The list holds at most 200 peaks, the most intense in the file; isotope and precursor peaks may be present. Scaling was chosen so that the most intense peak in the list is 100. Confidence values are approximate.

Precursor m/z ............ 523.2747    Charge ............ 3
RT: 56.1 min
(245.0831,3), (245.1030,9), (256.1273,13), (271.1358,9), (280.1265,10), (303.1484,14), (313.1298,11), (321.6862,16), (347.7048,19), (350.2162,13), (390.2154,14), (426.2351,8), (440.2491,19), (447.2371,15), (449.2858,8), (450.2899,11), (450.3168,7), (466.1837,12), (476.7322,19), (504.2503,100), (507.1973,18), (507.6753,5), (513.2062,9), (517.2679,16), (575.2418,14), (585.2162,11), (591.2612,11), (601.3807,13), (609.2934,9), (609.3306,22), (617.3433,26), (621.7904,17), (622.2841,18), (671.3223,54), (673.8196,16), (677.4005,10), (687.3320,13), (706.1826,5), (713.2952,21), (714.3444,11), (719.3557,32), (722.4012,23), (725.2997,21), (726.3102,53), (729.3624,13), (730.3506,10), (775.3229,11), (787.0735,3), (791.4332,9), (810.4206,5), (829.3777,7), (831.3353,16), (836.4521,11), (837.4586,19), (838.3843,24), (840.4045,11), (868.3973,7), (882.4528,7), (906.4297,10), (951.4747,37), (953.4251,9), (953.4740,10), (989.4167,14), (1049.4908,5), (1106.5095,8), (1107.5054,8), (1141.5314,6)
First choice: IIVHVC[Carbamidomethyl]NDIGGWGK (confident)
Modified residues: carbamidomethylation on C6
Monoisotopic mass: 1566.7977 Da
Precursor mass error: +2.9 ppm
Precursor neutral mass: 1566.802 Da
Residues whose order the peaks leave open: H4-C6, I9-G10, W12-K14
Annotation:
y3: 390.2154
y4: 447.2371
y6: 617.3433
y11++: 621.7904
y12++: 671.3223
b6: 722.4012
b7: 836.4521
b8: 951.4747
y9-NH3: 989.4167
y13-NH3++: 719.3557
parent-H2O+++: 517.2679
internal IVHV: 449.2858

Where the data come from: Organism: Flavobacterium johnsoniae. Sample conditions: medium: CYE medium. Protease used: trypsin. Acquisition instrument: timsTOF Pro.